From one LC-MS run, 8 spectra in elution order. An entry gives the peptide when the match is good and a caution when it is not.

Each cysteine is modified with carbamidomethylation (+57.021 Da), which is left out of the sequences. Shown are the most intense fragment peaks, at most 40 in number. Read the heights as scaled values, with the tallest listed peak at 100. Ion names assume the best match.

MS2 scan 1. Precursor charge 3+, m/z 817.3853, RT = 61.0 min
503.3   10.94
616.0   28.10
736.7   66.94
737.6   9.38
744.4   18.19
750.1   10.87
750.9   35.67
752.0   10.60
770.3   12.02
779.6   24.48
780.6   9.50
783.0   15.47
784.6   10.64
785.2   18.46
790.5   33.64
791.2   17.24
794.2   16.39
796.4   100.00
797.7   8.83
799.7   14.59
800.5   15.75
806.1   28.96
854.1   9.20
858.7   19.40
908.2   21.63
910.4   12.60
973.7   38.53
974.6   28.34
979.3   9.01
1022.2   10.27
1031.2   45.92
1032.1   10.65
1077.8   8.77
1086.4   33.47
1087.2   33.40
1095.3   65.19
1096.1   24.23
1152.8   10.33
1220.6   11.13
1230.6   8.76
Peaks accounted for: b4 503.3; y11(2+) 616.0; y13(2+) 736.7; y7 744.4; y20(3+) 784.6; b14(2+) 854.1; b17(2+) 973.7; b10 1220.6; y11 1230.6
Proposed sequence: VCKDM[+15.9949]NLTLEPEIM[+15.9949]PAATDNR
Confidence: 90%
Mods: oxidation on M5 and oxidation on M14; Explained intensity: 22%; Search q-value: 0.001; From protein: Aminoacylase-1 (ACY1, Q03154); Taxon: Homo sapiens

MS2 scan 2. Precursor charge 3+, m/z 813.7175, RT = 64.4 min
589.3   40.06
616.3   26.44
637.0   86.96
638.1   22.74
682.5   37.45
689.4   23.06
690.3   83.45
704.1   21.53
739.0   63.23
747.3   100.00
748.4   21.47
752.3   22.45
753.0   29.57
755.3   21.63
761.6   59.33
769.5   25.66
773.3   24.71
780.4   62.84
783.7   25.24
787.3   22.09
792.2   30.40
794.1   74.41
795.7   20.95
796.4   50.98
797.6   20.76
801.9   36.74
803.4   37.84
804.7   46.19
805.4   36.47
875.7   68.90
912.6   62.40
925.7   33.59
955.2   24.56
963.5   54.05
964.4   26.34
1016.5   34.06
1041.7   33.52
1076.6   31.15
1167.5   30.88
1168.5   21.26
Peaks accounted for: y5 589.3; b6 616.3; y11(2+) 637.0; b13(2+) 682.5; y6 690.3; b14(2+) 739.0; y13(2+) 747.3; y7 803.4; b16(2+) 875.7; y16(2+) 912.6; y8 963.5; y8 iso1 964.4; b19(2+) 1041.7; y9 1076.6; b11 1167.5; b11 iso1 1168.5
Proposed sequence: AKESAEPM[+15.9949]SGYPVICITACNPK
Confidence: 90%
Mods: oxidation on M8; Explained intensity: 50%; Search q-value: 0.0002; From protein: FRAS1-related extracellular matrix protein 2 (FREM2, Q5SZK8); Taxon: Homo sapiens

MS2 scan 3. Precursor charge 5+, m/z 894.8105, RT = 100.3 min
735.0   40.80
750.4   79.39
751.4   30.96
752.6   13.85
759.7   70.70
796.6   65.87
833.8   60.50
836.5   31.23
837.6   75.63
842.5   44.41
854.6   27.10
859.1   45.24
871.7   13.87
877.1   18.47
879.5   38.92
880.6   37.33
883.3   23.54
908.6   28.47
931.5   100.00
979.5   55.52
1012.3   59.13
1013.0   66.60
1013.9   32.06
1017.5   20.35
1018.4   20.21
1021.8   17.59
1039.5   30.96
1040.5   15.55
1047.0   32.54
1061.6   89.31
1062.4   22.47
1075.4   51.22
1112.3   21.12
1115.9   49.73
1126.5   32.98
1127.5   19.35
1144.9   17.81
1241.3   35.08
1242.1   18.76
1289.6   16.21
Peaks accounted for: y6 750.4; y6 iso1 751.4; y7 879.5; b9-NH3 or y17(2+) 1017.5; y8 1039.5; y8 iso1 1040.5; y9 1126.5; y9 iso1 1127.5; y10 1289.6
Proposed sequence: VCQPPPEILHGEHTLSHQDNFSPGQEVFYSCEPSYDLR
Confidence: 90%
Mods: only the fixed ones; Explained intensity: 18%; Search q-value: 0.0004; From protein: Complement receptor type 1 (CR1, P17927); Taxon: Homo sapiens

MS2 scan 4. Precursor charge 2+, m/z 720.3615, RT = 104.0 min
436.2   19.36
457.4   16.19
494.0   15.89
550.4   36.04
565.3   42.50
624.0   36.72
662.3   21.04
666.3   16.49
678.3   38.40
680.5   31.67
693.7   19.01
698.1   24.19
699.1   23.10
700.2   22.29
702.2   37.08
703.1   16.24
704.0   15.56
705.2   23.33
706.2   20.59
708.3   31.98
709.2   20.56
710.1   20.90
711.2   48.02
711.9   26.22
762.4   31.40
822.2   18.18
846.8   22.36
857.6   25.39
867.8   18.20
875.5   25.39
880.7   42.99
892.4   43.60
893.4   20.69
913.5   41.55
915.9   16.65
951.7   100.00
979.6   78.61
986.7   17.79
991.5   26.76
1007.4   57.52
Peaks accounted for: y3 436.2; y4 565.3; y5 678.3; precursor-H2O(2+) 711.2; b7 762.4; b8 875.5; y7 892.4; y7 iso1 893.4; y8 991.5
Proposed sequence: STLFVDVLENM[+15.9949]R
Confidence: 90%
Mods: oxidation on M11; Explained intensity: 24%; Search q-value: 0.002; From protein: Protocadherin Fat 4 (FAT4, Q6V0I7); Taxon: Homo sapiens

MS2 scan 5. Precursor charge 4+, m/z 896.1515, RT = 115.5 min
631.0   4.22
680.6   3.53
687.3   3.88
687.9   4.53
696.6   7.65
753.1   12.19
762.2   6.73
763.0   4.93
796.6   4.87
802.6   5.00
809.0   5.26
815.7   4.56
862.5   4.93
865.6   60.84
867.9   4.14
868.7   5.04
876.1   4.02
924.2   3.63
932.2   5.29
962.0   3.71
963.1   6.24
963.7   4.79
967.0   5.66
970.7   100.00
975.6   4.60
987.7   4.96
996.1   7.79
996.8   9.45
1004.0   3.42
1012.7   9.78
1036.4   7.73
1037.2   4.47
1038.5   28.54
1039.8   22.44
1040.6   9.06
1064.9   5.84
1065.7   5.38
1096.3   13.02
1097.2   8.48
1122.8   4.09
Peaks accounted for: b13(2+) 753.1; y15(2+) 867.9; y17(2+) 996.1; y18(2+) 1039.8; y19(2+) 1096.3
Proposed sequence: HM[+15.9949]HFDGTDYGTLLSQQMGM[+15.9949]VYALDHDPVENK
Confidence: 65%
Alternative assignments: HM[+15.9949]HFDGTDYGTLLSQQM[+15.9949]GMVYALDHDPVENK (confidence 25%)
Too few site-determining ions to place the modification firmly.
From protein: Pro-epidermal growth factor (EGF, P01133); Taxon: Homo sapiens

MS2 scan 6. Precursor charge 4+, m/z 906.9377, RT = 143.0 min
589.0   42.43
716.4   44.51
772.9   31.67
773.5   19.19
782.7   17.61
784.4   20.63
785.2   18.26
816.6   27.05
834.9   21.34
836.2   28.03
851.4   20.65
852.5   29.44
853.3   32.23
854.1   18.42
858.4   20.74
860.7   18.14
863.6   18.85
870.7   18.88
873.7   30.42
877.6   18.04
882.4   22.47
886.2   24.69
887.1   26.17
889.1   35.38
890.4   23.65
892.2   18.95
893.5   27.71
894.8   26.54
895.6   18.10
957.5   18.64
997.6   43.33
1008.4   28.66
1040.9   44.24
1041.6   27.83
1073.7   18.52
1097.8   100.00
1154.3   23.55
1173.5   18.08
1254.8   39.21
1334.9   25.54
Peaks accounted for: b14(2+) 716.4; b15(2+) 772.9; b16(2+) 816.6; b8 858.4; y23(3+) 890.4; b9 957.5; y16(2+) 997.6; y17(2+) 1040.9; b29(3+) or y28(3+) 1073.7; y18(2+) 1097.8; y19(2+) 1154.3; y22(2+) 1254.8; y23(2+) 1334.9
Proposed sequence: HRGGSVTYVCGGSLISPCWVISATHCFIDYPK
Confidence: 90%
Mods: only the fixed ones; Explained intensity: 42%; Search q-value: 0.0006; From protein: Urokinase-type plasminogen activator (PLAU, P00749); Taxon: Homo sapiens

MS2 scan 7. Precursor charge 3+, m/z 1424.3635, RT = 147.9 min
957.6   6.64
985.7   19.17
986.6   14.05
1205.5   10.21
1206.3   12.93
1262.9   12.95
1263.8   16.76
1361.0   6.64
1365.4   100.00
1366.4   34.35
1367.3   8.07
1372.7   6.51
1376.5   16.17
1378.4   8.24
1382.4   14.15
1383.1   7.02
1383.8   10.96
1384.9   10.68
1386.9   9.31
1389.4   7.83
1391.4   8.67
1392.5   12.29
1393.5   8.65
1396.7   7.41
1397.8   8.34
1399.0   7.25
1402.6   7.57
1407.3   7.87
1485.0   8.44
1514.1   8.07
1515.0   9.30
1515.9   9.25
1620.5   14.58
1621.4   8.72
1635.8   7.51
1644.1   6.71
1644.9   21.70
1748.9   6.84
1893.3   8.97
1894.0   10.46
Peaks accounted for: a9 957.6; b9 985.7; b9 iso1 986.6; b21(2+) 1205.5; b22(2+) 1262.9; b13-NH3 1396.7; y28(2+) 1644.1
Proposed sequence: RGVPVLHLIPSPFPEVWHTMDDNEENLDESTIDNLNK
Confidence: 60%

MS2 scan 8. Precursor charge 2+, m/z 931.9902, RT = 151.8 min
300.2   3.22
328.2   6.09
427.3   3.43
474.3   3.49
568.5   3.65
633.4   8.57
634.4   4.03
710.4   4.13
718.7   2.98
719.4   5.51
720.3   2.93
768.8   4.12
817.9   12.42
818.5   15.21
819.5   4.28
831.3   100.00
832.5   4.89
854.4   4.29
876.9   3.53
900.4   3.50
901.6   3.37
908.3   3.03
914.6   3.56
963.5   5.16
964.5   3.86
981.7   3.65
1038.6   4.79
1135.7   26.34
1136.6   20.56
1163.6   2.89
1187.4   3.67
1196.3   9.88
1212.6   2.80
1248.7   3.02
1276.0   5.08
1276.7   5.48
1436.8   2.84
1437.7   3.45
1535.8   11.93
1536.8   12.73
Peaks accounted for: b4 427.3; y5 633.4; y5 iso1 634.4; b8 900.4; y8 963.5; y8 iso1 964.5; y10 1163.6; b11-H2O 1212.6; y11 1276.7; y12 1436.8
Proposed sequence: LVLTCLAEGSWPLEFK
Confidence: 90%
Mods: only the fixed ones; Explained intensity: 13%; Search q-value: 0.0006; From protein: Protein sidekick-1 (SDK1, Q7Z5N4); Taxon: Homo sapiens

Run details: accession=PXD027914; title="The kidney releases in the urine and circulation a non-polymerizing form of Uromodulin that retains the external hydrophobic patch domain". Origin (species): Homo sapiens. Conditions of this sample: method: Orbitrap Fusion Lumos, trypsin digest, CID. For digestion, trypsin was used. The fragments were produced by CID. Fragment m/z values are accurate only to about 0.5.